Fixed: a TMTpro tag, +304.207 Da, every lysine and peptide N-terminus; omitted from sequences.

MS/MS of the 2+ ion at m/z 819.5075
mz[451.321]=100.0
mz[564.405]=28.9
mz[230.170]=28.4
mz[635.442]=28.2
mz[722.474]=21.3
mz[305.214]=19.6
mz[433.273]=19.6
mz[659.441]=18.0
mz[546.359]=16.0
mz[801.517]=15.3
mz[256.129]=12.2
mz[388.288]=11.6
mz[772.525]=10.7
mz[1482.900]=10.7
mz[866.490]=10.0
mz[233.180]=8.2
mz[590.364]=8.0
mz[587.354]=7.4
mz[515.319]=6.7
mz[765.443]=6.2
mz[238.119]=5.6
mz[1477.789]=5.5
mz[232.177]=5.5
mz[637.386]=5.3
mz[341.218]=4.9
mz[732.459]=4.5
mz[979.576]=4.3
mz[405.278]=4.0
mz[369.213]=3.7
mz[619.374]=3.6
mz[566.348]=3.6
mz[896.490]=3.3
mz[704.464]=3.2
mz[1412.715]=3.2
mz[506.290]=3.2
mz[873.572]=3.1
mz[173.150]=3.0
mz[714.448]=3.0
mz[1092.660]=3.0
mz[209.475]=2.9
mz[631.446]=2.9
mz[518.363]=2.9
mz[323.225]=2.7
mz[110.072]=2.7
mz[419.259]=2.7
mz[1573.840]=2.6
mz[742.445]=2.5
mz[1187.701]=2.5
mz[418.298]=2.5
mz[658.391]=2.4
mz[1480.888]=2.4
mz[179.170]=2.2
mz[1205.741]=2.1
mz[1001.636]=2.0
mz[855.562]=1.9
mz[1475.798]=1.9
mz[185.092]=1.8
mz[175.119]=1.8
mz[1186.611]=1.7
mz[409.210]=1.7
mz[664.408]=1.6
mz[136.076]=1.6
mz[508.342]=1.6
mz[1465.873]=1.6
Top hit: QLLLTQADK
Match probability: 99%
Explained intensity: 47%
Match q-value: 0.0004
Source protein: Myosin regulatory light chain 2, atrial isoform (MYL7, Q01449)
Organism: Homo sapiens
Neutral mass: 1637.000 Da
Residues whose order the peaks leave open: none
Ion assignments:
- 451.321: y1 +K
- 566.348: y2 +D
- 637.386: y3 +A
- 765.443: y4 +Q
- 866.490: y5 +T
- 979.576: y6 +L
- 1092.660: y7 +L
- 1205.741: y8 +L
- 433.273: b1 +Q
- 546.359: b2 +L
- 659.441: b3 +L
- 772.525: b4 +L
- 873.572: b5 +T
- 1001.636: b6 +Q
- 1187.701: b8 +AD
- 619.374: y3-H2O
- 855.562: b5-H2O
- 405.278: a1
- 518.363: a2
- 631.446: a3
- 305.214: tag ion

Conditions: The specimen is from Homo sapiens. Digestion was done with trypsin. Acquisition instrument: Q Exactive HF-X. Fragment peaks have been charge-reduced to 1+ wherever their charge could be determined.